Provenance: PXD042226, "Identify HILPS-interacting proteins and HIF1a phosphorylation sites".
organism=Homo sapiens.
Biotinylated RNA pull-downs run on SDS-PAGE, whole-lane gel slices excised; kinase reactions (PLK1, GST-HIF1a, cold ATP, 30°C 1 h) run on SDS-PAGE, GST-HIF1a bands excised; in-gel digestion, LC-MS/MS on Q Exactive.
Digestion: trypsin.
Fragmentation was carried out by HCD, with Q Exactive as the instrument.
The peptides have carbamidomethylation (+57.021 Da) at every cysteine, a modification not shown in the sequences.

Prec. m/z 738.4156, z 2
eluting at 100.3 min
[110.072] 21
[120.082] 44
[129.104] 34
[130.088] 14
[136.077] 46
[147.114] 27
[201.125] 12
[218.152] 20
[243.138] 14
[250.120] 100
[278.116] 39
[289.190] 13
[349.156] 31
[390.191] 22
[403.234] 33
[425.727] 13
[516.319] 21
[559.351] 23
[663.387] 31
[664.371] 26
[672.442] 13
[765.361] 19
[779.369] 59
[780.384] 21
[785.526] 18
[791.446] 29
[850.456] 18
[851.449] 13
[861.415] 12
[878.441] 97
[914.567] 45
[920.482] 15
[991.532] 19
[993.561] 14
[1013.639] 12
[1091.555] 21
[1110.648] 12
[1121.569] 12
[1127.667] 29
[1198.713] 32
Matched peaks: y1 (147.114), y2 (218.152), y5 (559.351), y6 (672.442), y7 (785.526), y8 (914.567), y9 (1013.639), y10 (1127.667), y11 (1198.713), b2 (278.116), b3 (349.156), y1-H2O (129.104), y1-NH3 (130.088), y2-NH3 (201.125), y10-NH3 (1110.648), a2 (250.120), int EL (243.138), immonium Y (136.077)
Suggested sequence: NYANVELILDIAK
Conf.: near certain, 99%
Calculated monoisotopic mass: 1474.8031 Da
Error: +9.1 ppm
Bonds covered: 9 of 12
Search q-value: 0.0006
Termini: one end was not made by the enzyme
Residues the ladder does not order: N1-Y2, L9-I11